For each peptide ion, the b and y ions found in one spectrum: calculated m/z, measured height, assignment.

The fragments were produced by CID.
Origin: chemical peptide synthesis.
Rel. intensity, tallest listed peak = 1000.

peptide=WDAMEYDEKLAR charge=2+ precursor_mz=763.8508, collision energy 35
1352.583|45 = b11
1340.615|28 = y11
1281.546|37 = b10
1225.588|108 = y10
1168.462|42 = b9
1154.551|166 = y9
1040.367|38 = b8
1023.511|417 = y8
911.324|78 = b7
894.468|466 = y7
796.297|19 = b6
731.405|277 = y6
676.795|13 = b11++
670.811|212 = y11++
641.276|3 = b10++
633.234|122 = b5
616.378|224 = y5
613.298|1000 = y10++
584.734|8 = b9++
577.779|96 = y9++
512.259|60 = y8++
504.191|23 = b4
487.335|143 = y4
447.738|39 = y7++
373.151|149 = b3
366.206|22 = y6++
359.240|71 = y3
302.114|91 = b2
246.156|36 = y2

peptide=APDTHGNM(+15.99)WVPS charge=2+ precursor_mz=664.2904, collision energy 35
1222.531|1 = b11
1125.478|1000 = b10
1044.457|5 = y9
1026.410|40 = b9
943.409|4 = y8
840.331|12 = b8
806.350|4 = y7
749.329|2 = y6
693.295|7 = b7
635.286|29 = y5
628.772|33 = y11++
611.769|163 = b11++
580.245|5 = y10++
579.252|7 = b6
563.243|339 = b10++
522.732|10 = y9++
522.231|10 = b5
513.709|21 = b9++
488.250|1 = y4
472.208|3 = y8++
420.669|1 = b8++
385.172|4 = b4
347.151|2 = b7++
302.171|13 = y3
290.130|2 = b6++
284.124|5 = b3
203.103|170 = y2

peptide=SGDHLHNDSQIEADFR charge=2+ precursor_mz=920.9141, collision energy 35
1666.709|53 = b15
1519.641|772 = b14
1444.682|147 = y12
1404.614|91 = b13
1333.577|432 = b12
1331.597|997 = y11
1204.534|157 = b11
1194.539|760 = y10
1091.450|49 = b10
1080.496|325 = y9
965.469|630 = y8
963.391|25 = b9
878.437|156 = y7
877.398|515 = y15++
876.359|587 = b8
848.887|170 = y14++
791.374|888 = y13++
761.333|204 = b7
760.324|46 = b14++
750.378|113 = y6
722.844|73 = y12++
667.292|55 = b12++
666.302|98 = y11++
647.290|317 = b6
637.294|281 = y5
546.229|17 = b10++
510.231|403 = b5
508.251|179 = y4
483.238|66 = y8++
482.199|162 = b9++
438.683|51 = b8++
437.214|66 = y3
397.147|103 = b4
322.187|1000 = y2

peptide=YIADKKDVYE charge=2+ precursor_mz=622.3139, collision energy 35
1096.567|85 = b9
1080.557|13 = y9
967.473|1000 = y8
933.504|426 = b8
896.436|184 = y7
834.436|64 = b7
781.409|313 = y6
719.409|51 = b6
653.314|124 = y5
591.314|58 = b5
548.787|347 = b9++
540.782|250 = y9++
525.219|15 = y4
484.240|611 = y8++
467.256|28 = b8++
463.219|135 = b4
448.722|29 = y7++
410.192|23 = y3
391.208|83 = y6++
360.208|5 = b6++
348.192|70 = b3
327.161|3 = y5++
311.124|274 = y2
296.160|5 = b5++
277.155|321 = b2

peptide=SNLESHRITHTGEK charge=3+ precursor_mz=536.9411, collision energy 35
1407.734|1 = y12
1333.661|1 = b12
1276.639|1 = b11
1175.592|1 = b10
1165.607|1 = y10
1078.575|2 = y9
1038.533|4 = b9
941.516|1 = y8
937.485|9 = b8
824.401|13 = b7
785.415|31 = y7
761.392|57 = y13++
731.855|396 = b13++
704.371|1000 = y12++
672.331|77 = y6
668.300|66 = b6
667.334|76 = b12++
647.829|812 = y11++
638.823|87 = b11++
588.299|48 = b10++
583.307|506 = y10++
571.283|41 = y5
531.241|606 = b5
519.770|208 = b9++
471.262|92 = y8++
469.246|115 = b8++
444.209|20 = b4
434.225|53 = y4
412.704|56 = b7++
393.211|15 = y7++
336.669|4 = y6++
333.177|23 = y3
315.166|67 = b3
286.145|4 = y5++
276.155|8 = y2
217.616|4 = y4++
202.082|188 = b2
167.092|14 = y3++

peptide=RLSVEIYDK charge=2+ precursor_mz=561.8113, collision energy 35
976.510|1000 = b8
966.514|65 = y8
861.483|785 = b7
853.430|46 = y7
766.398|18 = y6
698.420|862 = b6
667.330|42 = y5
585.336|893 = b5
538.287|414 = y4
488.759|4 = b8++
483.761|2 = y8++
456.293|90 = b4
431.245|8 = b7++
427.219|4 = y7++
425.203|376 = y3
357.224|18 = b3
349.713|4 = b6++
334.169|1 = y5++
293.171|3 = b5++
270.192|14 = b2
269.647|1 = y4++
262.140|351 = y2

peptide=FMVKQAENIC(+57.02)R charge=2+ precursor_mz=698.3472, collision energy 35
1248.619|10 = y10
1221.575|43 = b10
1117.578|139 = y9
1061.545|51 = b9
1018.510|350 = y8
948.461|45 = b8
890.415|1000 = y7
834.418|147 = b7
762.356|717 = y6
705.375|24 = b6
691.319|199 = y5
634.338|235 = b5
624.813|115 = y10++
611.291|6 = b10++
562.277|354 = y4
559.293|546 = y9++
531.276|3 = b9++
509.759|442 = y8++
506.280|55 = b4
448.234|67 = y3
378.185|84 = b3
353.191|1 = b6++
346.163|2 = y5++
335.150|80 = y2
279.116|219 = b2

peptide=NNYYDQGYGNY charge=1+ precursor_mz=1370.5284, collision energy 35
1256.485|121 = y10
1189.454|985 = b10
1142.443|420 = y9
1075.412|293 = b9
1018.390|1000 = b8
979.379|508 = y8
855.327|338 = b7
816.316|474 = y7
798.305|547 = b6
701.289|475 = y6
670.247|115 = b5
573.230|127 = y5
555.220|158 = b4
516.209|36 = y4
392.156|81 = b3

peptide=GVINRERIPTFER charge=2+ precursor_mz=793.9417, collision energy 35
1430.786|19 = y11
1412.765|216 = b12
1317.702|1 = y10
1283.722|49 = b11
1136.653|2 = b10
1047.558|22 = y8
1035.606|1 = b9
938.553|23 = b8
918.516|42 = y7
825.469|21 = b7
765.431|36 = y12++
762.414|99 = y6
715.897|1000 = y11++
706.886|311 = b12++
669.368|70 = b6
659.355|5 = y10++
649.330|53 = y5
642.365|44 = b11++
602.333|54 = y9++
568.830|4 = b10++
552.278|2 = y4
540.325|65 = b5
524.283|7 = y8++
518.307|3 = b9++
469.780|3 = b8++
459.761|5 = y7++
451.230|8 = y3
413.238|4 = b7++
384.224|3 = b4
381.711|1 = y6++
335.188|1 = b6++
304.162|4 = y2
270.181|2 = b3

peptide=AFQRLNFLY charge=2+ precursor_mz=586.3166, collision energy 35
990.552|400 = b8
953.520|53 = y7
877.468|333 = b7
825.462|38 = y6
730.399|181 = b6
669.361|23 = y5
616.357|126 = b5
556.277|57 = y4
550.798|17 = y8++
503.272|72 = b4
495.780|1000 = b8++
442.234|115 = y3
439.238|179 = b7++
347.171|24 = b3
295.165|228 = y2
219.113|22 = b2
182.081|135 = y1